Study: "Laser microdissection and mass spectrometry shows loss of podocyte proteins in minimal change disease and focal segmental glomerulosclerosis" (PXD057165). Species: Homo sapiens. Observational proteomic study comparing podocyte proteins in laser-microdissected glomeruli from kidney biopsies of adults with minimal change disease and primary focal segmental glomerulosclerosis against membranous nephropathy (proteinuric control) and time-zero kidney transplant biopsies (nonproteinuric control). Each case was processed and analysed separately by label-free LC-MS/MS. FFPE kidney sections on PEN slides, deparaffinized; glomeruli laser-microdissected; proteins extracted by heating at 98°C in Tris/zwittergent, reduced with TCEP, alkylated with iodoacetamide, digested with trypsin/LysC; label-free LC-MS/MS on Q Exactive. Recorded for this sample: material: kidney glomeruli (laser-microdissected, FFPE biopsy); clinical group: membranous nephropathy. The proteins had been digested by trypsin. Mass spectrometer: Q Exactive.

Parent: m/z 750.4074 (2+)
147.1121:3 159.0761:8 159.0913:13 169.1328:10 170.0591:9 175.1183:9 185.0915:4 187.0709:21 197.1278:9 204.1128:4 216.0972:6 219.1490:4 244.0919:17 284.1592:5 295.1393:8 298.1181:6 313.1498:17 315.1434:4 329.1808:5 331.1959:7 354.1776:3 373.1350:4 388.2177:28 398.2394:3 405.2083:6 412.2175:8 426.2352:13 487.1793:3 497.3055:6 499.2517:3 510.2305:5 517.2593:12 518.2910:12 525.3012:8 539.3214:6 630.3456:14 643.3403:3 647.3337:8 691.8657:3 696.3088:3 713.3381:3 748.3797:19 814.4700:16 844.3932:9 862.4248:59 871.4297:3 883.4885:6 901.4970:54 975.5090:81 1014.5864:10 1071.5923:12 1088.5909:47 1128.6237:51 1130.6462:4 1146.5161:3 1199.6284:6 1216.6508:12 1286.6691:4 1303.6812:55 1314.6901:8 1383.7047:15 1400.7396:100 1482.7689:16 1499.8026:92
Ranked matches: {"VPSQLLNTELTER": 0.99}
Modifications: none
Molecular formula: C64H110N18O23
Monoisotopic mass: 1498.7991 Da
Error: +0.7 ppm
Matched intensity: 62%
Backbone bonds with an ion: 11 of 12
From protein: Peroxidasin homolog (PXDN, Q92626)
Position in protein: 1130-1142
Organism: Homo sapiens
Stretches of unproven order: T11-E12
Ion assignments: 169.1328 a2, 175.1183 y1, 185.0915 int PS, 197.1278 b2, 216.0972 int SQ, 284.1592 b3, 295.1393 int PSQ-18, 313.1498 int PSQ, 329.1808 int SQL, 405.2083 y3, 412.2175 b4, 426.2352 int PSQL, 497.3055 a5, 518.2910 y4, 525.3012 b5, 643.3403 y11-18^2+, 647.3337 y5, 691.8657 y12-18^2+, 748.3797 y6, 862.4248 y7, 975.5090 y8, 1088.5909 y9, 1199.6284 y10-17, 1216.6508 y10, 1303.6812 y11, 1383.7047 y12-17, 1400.7396 y12, 1499.8026 precursor